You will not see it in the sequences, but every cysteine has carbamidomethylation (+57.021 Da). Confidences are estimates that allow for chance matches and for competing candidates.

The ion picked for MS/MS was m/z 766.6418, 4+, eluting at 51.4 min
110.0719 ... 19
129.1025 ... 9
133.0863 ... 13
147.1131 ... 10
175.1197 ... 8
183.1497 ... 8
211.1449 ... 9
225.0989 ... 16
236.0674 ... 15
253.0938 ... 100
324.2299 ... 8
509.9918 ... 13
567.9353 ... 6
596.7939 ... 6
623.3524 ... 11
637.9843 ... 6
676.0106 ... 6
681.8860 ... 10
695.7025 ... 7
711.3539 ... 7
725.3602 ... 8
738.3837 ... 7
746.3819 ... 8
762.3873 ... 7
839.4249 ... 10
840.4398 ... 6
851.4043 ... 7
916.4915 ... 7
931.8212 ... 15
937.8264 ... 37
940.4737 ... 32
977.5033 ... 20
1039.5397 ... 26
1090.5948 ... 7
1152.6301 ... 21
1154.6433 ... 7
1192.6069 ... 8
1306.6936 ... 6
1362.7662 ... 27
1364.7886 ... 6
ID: DHPLM[+15.9949]DRPVFPADGHPLLVTTDTAYLR, fairly confident
Theoretical neutral mass: 3062.5284 Da; Precursor error: +3.2 ppm; Explained intensity: 67%; Bonds covered: 9 of 26; Organism: Homo sapiens
Peak annotations: 175.12: y1, 623.35: y5, 738.38: y6, 839.42: y7, 940.47: y8, 1039.54: y9, 1152.63: y10, 1362.77: y12, 681.89: y12(2+), 937.83: y25(3+), 253.09: b2, 851.40: b15(2+), 567.94: b15(3+), 637.98: b17(3+), 225.10: a2, 762.39: precursor-NH3(4+), 183.15: internal PL-CO, 211.14: internal PL, 324.23: internal PLL, 110.07: immonium H

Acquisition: The sample under study is from Homo sapiens. Proteins were digested with trypsin. Fragmentation by HCD.